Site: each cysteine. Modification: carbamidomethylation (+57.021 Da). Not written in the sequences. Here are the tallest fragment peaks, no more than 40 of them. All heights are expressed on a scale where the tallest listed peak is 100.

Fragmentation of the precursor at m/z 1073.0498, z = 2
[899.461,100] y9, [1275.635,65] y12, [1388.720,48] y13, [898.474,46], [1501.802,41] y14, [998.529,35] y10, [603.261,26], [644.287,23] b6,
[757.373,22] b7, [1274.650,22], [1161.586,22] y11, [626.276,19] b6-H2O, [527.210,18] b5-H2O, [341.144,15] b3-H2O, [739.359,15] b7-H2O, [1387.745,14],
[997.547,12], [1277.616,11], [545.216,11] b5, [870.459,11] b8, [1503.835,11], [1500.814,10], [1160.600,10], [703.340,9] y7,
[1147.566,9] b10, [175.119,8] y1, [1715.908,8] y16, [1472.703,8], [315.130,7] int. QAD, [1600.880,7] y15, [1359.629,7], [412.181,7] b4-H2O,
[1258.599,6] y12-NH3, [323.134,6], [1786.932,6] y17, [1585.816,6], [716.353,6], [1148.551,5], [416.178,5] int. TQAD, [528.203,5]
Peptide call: ETQADVLINYVPVGAEQ[+0.9840]AAR
Conf.: very likely
Molecular formula: C93H149N25O33; Calculated mass: 2144.0750 Da; Mass error: +4.7 ppm; Bonds covered: 11 of 19; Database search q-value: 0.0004; Protein's organism: Aquifex aeolicus; Order not fixed by the main ion series: E1-Q3, P12-V13, G14-A19

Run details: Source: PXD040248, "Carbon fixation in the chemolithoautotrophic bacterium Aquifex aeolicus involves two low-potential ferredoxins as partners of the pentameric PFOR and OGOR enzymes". The sample derives from Aquifex aeolicus. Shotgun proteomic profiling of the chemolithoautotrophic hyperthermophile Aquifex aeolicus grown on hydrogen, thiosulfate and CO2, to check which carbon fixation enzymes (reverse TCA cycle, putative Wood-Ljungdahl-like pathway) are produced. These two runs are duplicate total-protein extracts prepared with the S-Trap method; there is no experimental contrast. Conditions of this sample: strain: VF5; material: cells; medium: SME mineral medium with thiosulfate under H2/CO2; time: late exponential phase; extract: total protein extract (5% SDS), S-Trap digestion. The proteins had been digested by trypsin. Instrument and fragmentation method: Q Exactive, HCD.